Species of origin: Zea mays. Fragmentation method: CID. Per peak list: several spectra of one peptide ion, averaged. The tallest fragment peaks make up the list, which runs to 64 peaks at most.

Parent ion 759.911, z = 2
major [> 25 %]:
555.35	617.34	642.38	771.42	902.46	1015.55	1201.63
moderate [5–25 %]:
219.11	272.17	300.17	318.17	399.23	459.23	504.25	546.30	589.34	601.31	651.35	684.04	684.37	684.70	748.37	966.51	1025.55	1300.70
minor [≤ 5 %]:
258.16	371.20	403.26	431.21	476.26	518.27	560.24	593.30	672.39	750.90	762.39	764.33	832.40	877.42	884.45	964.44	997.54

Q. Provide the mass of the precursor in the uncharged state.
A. (m/z − 1.00728) × 2 = 1517.807 Da.

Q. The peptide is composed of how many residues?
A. The peptide has 13 residues.

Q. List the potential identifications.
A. AFVWLMESPLLGR
Confidence: 99%

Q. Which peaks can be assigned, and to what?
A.
y_5 555.35
y_6 642.38
y_7 771.42
y_8 902.46
y_9 1015.55
y_10 1201.63
y_10++ 601.31
y_11 1300.70
b_2 219.11
b_3 318.17
b_4 504.25
b_5 617.34
b_6 748.37
b_7 877.42
b_8 964.44
y_8-H2O 884.45
y_9-H2O 997.54
b_3-H2O 300.17
a_4 476.26
a_5 589.34
precursor-H2O++ 750.90
int. VWL 399.23
int. WLM 431.21
int. FVWL 546.30
int. WLME 560.24

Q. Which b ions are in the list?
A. b2, b3, b4, b5, b6, b7 and b8.

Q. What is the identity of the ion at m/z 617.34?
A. For m/z 617.34, the assignment is b_5: the first 5 residues (AFVWL), charge 1+.

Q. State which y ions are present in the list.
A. y5, y6, y7, y8, y9, y10 and y11.